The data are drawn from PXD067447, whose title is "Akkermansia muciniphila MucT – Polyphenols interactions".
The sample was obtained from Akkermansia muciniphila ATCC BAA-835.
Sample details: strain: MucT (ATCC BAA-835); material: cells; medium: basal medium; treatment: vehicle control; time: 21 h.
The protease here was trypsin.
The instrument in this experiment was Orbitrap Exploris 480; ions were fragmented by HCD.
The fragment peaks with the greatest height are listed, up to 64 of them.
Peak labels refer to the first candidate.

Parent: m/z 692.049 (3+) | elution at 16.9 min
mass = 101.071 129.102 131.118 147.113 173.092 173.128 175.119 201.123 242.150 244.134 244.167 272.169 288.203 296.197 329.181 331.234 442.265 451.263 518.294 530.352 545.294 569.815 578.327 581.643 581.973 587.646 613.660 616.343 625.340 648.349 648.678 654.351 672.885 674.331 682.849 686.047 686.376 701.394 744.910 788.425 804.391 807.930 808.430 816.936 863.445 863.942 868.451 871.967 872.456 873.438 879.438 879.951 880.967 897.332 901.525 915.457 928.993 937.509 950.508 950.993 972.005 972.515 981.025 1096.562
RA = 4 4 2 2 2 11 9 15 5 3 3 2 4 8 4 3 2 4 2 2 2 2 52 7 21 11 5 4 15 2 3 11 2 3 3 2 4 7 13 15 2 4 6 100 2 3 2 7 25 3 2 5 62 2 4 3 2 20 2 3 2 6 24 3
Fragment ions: 175.119 (y1 +R), 530.352 (y4 +RAK), 901.525 (y7 +EIE), 451.263 (y7 2+), 616.343 (y10 2+ +SKD), 672.885 (y11 2+ +L), 701.394 (y12 2+ +G), 744.910 (y13 2+ +S), 788.425 (y14 2+ +S), 816.936 (y15 2+ +G), 880.967 (y16 2+ +Q), 587.646 (y16 3+), 937.509 (y17 2+ +I), 625.340 (y17 3+), 981.025 (y18 2+ +S), 654.351 (y18 3+), 201.123 (b2 +IS), 442.265 (b4 +IQ), 950.508 (b18 2+), 807.930 (y15-H2O 2+), 808.430 (y15-NH3 2+), 871.967 (y16-H2O 2+), 872.456 (y16-NH3 2+), 928.993 (y17-NH3 2+), 972.515 (y18-NH3 2+), 296.197 (b3-H2O), 173.128 (a2), 686.047 (precursor-H2O 3+), 686.376 (precursor-NH3 3+), 242.150 (internal IQ), 329.181 (internal SIQ), 101.071 (Q immonium)
Proposed sequence: ISIQGSSGLSKDEIERAKR
Chance of being right: 99%
Not ruled out: n/a
Modifications: none
Molecular formula: C86H152N28O31
Share of listed intensity explained: 72%
Source protein: Chaperone protein DnaK (dnaK, B2UKV6)
Location: 496-514
Precursor neutral mass: 2073.125 Da